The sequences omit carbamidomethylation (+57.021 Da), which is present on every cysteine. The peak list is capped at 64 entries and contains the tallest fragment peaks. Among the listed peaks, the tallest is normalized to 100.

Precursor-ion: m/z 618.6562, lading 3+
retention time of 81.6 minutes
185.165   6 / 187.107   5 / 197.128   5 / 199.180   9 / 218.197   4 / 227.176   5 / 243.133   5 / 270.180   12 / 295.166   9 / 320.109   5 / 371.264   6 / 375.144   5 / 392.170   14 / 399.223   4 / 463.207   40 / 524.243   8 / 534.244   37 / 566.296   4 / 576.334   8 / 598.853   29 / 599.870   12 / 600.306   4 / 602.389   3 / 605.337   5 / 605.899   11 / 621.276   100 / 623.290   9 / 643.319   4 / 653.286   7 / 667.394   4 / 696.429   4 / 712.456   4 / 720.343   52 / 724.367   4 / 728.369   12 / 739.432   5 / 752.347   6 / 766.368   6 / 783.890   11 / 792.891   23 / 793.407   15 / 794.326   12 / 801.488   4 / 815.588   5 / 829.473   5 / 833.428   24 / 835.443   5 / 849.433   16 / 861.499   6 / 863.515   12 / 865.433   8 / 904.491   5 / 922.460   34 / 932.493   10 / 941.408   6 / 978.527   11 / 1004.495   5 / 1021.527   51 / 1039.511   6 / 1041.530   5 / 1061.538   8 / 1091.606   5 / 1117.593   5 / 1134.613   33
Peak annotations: 621.276 [y6]; 720.343 [y7]; 1021.527 [b9]; 463.207 [y4]; 534.244 [y5]; 922.460 [b8]; 1134.613 [b10]; 833.428 [y8]; 792.891 [y15²⁺]; 849.433 [y16²⁺]; 392.170 [y3]; 270.180 [b2]; 728.369 [y14²⁺]; 783.890 [y15-H2O²⁺]; 932.493 [y9]; 1061.538 [y10]; 243.133 [internal IE]; 187.107 [internal VS]; 375.144 [y3-NH3]; 399.223 [b3]; 643.319 [y12²⁺]
Putative peptide: [+43.0058]-LIEGLSHEVIVSAACGR - high, 99%
Chemical formula: C78H132N24O26S; Precursor mass error: +0.1 ppm; Explained intensity: 63%; Measured neutral mass: 1852.947 Da; Order not fixed by the main ion series: G4-L5, S6-H7, C15-R17

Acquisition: Sample: Homo sapiens. The sample: strain: BT-474; material: cultured breast cancer cells; extract: full proteome, hydrophilic strong anion exchange fractionation; fraction: 10. Digested with trypsin. Frag. method: HCD.